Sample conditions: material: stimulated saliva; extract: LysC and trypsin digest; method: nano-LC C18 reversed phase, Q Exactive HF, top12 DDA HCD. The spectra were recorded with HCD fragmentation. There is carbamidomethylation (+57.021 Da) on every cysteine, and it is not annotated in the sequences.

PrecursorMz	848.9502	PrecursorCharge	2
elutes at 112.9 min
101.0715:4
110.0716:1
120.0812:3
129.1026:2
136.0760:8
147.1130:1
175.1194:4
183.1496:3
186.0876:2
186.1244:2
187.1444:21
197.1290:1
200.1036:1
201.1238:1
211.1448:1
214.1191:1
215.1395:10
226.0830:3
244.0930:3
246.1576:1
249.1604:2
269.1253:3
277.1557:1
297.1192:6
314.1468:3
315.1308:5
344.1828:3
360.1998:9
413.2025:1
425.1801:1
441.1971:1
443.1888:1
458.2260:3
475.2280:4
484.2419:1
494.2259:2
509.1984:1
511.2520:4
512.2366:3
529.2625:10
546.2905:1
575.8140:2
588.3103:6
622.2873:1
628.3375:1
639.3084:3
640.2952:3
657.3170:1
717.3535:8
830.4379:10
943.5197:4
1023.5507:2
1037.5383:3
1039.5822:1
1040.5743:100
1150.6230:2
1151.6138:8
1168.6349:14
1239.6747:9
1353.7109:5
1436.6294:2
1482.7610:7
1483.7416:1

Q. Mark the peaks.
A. 175.12 = y1, 246.16 = y2, 360.20 = y3, 475.23 = y4, 588.31 = y5, 717.35 = y6, 830.44 = y7, 943.52 = y8, 1040.57 = y9, 1168.63 = y10, 1239.67 = y11, 1353.71 = y12, 1482.76 = y13, 215.14 = b2, 344.18 = b3, 458.23 = b4, 529.26 = b5, 657.32 = b6, 1023.55 = y9-NH3, 1150.62 = y10-H2O, 1151.61 = y10-NH3, 575.81 = y10-H2O^2+, 197.13 = b2-H2O, 441.20 = b4-NH3, 511.25 = b5-H2O, 512.24 = b5-NH3, 639.31 = b6-H2O, 640.30 = b6-NH3, 187.14 = a2, 183.15 = PI-CO internal, 186.09 = NA internal, 200.10 = AQ internal, 211.14 = PI internal, 226.08 = EN-H2O internal, 244.09 = EN internal, 297.12 = ENA-H2O internal, 314.15 = NAQ internal, 315.13 = ENA internal, 443.19 = ENAQ internal, 101.07 = immonium Q

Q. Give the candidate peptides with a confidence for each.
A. TIENAQPILQ[Deamidated]IDNAR 99%

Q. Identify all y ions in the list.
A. y1, y2, y3, y4, y5, y6, y7, y8, y9, y10, y11, y12 and y13.

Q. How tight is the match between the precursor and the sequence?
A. The calculated m/z equals 848.9469; accordingly, the error equals +3.9 ppm.

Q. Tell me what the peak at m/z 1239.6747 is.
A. The signal at m/z 1239.6747 corresponds to y11, namely the last 11 residues (AQPILQIDNAR), charge 1+.

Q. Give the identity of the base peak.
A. At m/z 1040.5743: y9, corresponding to the last 9 residues (PILQIDNAR), charge 1+.